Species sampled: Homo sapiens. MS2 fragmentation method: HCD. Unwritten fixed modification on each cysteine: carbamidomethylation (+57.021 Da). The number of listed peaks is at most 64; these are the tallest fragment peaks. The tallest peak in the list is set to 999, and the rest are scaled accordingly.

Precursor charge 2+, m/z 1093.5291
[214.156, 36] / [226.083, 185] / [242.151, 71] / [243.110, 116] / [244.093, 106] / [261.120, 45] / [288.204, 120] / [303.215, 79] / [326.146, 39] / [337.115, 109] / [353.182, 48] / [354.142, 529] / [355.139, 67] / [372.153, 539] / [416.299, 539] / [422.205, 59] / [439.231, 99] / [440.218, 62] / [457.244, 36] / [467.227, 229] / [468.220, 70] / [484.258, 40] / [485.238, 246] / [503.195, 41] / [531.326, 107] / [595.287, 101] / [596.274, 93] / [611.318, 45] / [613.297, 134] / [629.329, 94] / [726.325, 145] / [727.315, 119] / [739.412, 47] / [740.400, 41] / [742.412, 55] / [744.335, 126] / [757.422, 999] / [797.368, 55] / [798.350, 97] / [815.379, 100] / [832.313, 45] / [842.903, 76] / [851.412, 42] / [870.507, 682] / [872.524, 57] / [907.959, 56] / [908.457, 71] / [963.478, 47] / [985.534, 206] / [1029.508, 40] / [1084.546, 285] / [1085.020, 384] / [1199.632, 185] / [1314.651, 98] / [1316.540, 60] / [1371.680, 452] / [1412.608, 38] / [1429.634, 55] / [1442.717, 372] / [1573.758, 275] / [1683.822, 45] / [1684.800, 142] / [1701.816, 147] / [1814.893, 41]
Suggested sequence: ENQIQMAGDDVDLPEDLRK - very strong, 99%
Modified residues: none | Elemental formula: C90H148N26O35S | Precursor error: +5.3 ppm | Matched intensity: 85% | Backbone bonds with an ion: 14 of 18 | Protein: Complexin-4 (CPLX4, Q7Z7G2) | Location: 90-108 | Species: Homo sapiens | Order not fixed by the main ion series: E1-N2, D10-V11, P14-E15, R18-K19
Assigned peaks: internal QI-CO = 214.156; b2-H2O = 226.083; internal QI = 242.151; internal NQ = 243.110; b2 = 244.093; y2 = 303.215; b3-H2O = 354.142; b3 = 372.153; y3 = 416.299; a4 = 457.244; b4-H2O = 467.227; b4 = 485.238; y4 = 531.326; b5-H2O = 595.287; b5-NH3 = 596.274; internal PEDLR = 611.318; b5 = 613.297; b6-H2O = 726.325; b6-NH3 = 727.315; y6-H2O = 739.412; y6-NH3 = 740.400; b6 = 744.335; y6 = 757.422; b7-H2O = 797.368; b7-NH3 = 798.350; b7 = 815.379; y15-NH3²⁺ = 842.903; y15²⁺ = 851.412; y7 = 870.507; y16²⁺ = 907.959; y16²⁺ 13C = 908.457; y17-NH3²⁺ = 963.478; y8 = 985.534; parent-NH3²⁺ = 1085.020; y10 = 1199.632; y11 = 1314.651; b12 = 1316.540; y12 = 1371.680; b13-NH3 = 1412.608; b13 = 1429.634; y13 = 1442.717; y14 = 1573.758; y15-NH3 = 1684.800; y15 = 1701.816; y16 = 1814.893